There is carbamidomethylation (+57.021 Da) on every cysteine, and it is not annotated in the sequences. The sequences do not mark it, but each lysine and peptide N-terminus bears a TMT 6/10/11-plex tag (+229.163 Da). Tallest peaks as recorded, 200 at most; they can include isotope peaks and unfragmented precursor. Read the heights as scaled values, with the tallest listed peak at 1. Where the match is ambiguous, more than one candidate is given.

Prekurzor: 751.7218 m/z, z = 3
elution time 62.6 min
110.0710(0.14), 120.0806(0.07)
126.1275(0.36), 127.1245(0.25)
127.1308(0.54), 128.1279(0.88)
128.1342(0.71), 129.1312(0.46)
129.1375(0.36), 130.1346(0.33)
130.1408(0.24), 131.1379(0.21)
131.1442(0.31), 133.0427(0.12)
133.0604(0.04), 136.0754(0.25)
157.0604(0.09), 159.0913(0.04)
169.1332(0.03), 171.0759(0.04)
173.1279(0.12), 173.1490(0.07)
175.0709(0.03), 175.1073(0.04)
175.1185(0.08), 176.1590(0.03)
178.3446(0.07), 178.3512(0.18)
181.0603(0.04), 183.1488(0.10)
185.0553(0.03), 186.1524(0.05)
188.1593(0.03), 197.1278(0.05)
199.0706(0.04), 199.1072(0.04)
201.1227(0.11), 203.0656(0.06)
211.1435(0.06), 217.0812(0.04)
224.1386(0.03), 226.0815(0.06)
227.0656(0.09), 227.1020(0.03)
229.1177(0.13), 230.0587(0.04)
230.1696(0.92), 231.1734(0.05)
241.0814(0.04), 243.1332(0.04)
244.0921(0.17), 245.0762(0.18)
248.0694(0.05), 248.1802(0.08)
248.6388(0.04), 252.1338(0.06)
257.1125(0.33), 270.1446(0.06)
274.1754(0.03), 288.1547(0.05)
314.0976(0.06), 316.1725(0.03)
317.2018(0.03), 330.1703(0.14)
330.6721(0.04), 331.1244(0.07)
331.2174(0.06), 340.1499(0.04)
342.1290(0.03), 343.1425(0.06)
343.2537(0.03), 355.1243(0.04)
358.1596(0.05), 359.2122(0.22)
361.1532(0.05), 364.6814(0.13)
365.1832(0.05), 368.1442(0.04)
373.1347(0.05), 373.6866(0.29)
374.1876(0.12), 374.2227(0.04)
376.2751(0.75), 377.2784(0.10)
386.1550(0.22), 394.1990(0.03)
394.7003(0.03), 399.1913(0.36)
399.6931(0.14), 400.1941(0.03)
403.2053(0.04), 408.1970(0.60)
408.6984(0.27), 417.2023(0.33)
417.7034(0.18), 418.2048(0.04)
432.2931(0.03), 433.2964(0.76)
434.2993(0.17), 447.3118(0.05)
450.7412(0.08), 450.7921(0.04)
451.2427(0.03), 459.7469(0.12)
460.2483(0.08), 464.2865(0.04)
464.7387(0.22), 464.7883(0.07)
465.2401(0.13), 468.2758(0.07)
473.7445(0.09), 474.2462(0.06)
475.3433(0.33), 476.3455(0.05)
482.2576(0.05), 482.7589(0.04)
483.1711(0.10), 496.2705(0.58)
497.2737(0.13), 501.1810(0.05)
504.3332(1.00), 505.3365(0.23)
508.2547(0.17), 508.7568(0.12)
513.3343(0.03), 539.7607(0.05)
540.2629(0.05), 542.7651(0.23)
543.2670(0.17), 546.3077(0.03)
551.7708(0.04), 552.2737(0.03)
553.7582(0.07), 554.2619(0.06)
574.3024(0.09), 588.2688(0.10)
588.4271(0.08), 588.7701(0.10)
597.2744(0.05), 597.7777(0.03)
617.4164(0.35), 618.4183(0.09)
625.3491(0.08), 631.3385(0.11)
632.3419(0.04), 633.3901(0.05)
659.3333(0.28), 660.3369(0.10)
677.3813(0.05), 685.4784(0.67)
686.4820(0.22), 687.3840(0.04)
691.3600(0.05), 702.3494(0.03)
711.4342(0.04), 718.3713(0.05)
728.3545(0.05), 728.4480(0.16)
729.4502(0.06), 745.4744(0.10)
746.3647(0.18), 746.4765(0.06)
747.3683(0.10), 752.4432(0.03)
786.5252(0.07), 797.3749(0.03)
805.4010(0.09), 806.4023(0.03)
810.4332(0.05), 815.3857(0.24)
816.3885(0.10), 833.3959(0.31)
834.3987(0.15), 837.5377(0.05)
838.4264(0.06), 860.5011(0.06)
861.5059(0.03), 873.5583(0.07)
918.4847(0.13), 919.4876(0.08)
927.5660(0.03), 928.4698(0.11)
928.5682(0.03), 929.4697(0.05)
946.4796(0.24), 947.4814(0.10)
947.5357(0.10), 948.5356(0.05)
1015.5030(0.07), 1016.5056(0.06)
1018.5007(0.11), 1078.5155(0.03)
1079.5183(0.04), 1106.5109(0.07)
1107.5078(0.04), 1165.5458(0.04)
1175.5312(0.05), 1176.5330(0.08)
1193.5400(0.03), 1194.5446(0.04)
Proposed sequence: EHYSSLCSLSDQLAGK
Conf.: high, 99%
Molecular formula: C91[13C]8H159N23[15N]2O32S; Bonds covered: 15 of 15; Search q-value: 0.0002; Taxon: Homo sapiens; Precursor neutral mass: 2252.144 Da; Stretches of unproven order: none
Peak annotations:
| m/z | ion |
|---|---|
| 110.0710 | immonium H |
| 126.1275 | reporter ion |
| 127.1245 | reporter ion |
| 127.1308 | reporter ion |
| 128.1279 | reporter ion |
| 128.1342 | reporter ion |
| 129.1312 | reporter ion |
| 129.1375 | reporter ion |
| 130.1346 | reporter ion |
| 130.1408 | reporter ion |
| 131.1379 | reporter ion |
| 131.1442 | reporter ion |
| 133.0427 | immonium C(cam) |
| 136.0754 | immonium Y |
| 157.0604 | internal SS-H2O |
| 173.1279 | internal SL-CO |
| 175.0709 | internal SS |
| 185.0553 | internal SD-H2O |
| 201.1227 | internal SL |
| 203.0656 | internal SD |
| 230.0587 | internal CS-H2O |
| 230.1696 | whole tag |
| 231.1734 | whole tag isotope |
| 244.0921 | internal DQ |
| 248.0694 | internal CS |
| 248.6388 | b_2^2+ |
| 270.1446 | internal SSL-H2O |
| 288.1547 | internal SSL |
| 330.1703 | b_3^2+ |
| 330.6721 | b_3^2+ isotope |
| 331.1244 | internal SDQ |
| 331.2174 | a_1 |
| 343.1425 | internal SLC-H2O |
| 359.2122 | b_1 |
| 361.1532 | internal SLC |
| 364.6814 | b_4-H2O^2+ |
| 365.1832 | b_4-H2O^2+ isotope |
| 373.6866 | b_4^2+ |
| 374.1876 | b_4^2+ isotope |
| 376.2751 | y_1 |
| 377.2784 | y_1 isotope |
| 408.1970 | b_5-H2O^2+ |
| 408.6984 | b_5-H2O^2+ isotope |
| 417.2023 | b_5^2+ |
| 417.7034 | b_5^2+ isotope |
| 418.2048 | b_5^2+ 2nd isotope |
| 433.2964 | y_2 |
| 434.2993 | y_2 isotope |
| 464.7387 | b_6-H2O^2+ |
| 465.2401 | b_6-H2O^2+ isotope |
| 468.2758 | a_2 |
| 473.7445 | b_6^2+ |
| 474.2462 | b_6^2+ isotope |
| 496.2705 | b_2 |
| 497.2737 | b_2 isotope |
| 504.3332 | y_3 |
| 505.3365 | y_3 isotope |
| 553.7582 | b_7^2+ |
| 554.2619 | b_7^2+ isotope |
| 588.2688 | b_8-H2O^2+ |
| 588.7701 | b_8-H2O^2+ isotope |
| 597.2744 | b_8^2+ |
| 597.7777 | b_8^2+ isotope |
| 617.4164 | y_4 |
| 618.4183 | y_4 isotope |
| 631.3385 | a_3 |
| 632.3419 | a_3 isotope |
| 659.3333 | b_3 |
| 660.3369 | b_3 isotope |
| 718.3713 | a_4 |
| 728.3545 | b_4-H2O |
| 728.4480 | y_5-NH3 |
| 729.4502 | y_5-NH3 isotope |
| 745.4744 | y_5 |
| 746.3647 | b_4 |
| 746.4765 | y_5 isotope |
| 747.3683 | b_4 isotope |
| 805.4010 | a_5 |
| 806.4023 | a_5 isotope |
| 815.3857 | b_5-H2O |
| 816.3885 | b_5-H2O isotope |
| 833.3959 | b_5 |
| 834.3987 | b_5 isotope |
| 860.5011 | y_6 |
| 861.5059 | y_6 isotope |
| 918.4847 | a_6 |
| 919.4876 | a_6 isotope |
| 928.4698 | b_6-H2O |
| 929.4697 | b_6-H2O isotope |
| 946.4796 | b_6 |
| 947.4814 | b_6 isotope |
| 947.5357 | y_7 |
| 948.5356 | y_7 isotope |
| 1078.5155 | a_7 |
| 1079.5183 | a_7 isotope |
| 1106.5109 | b_7 |
| 1107.5078 | b_7 isotope |
| 1165.5458 | a_8 |
| 1175.5312 | b_8-H2O |
| 1193.5400 | b_8 |
| 1194.5446 | b_8 isotope |

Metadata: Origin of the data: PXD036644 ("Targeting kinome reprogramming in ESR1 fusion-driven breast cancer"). The study covers Homo sapiens and Mus musculus. The sample: material: patient-derived xenograft tumor; clinical group: ER-positive breast cancer; fraction: 04. Proteins were digested with trypsin. The instrument was LTQ Orbitrap, and the fragmentation method was HCD.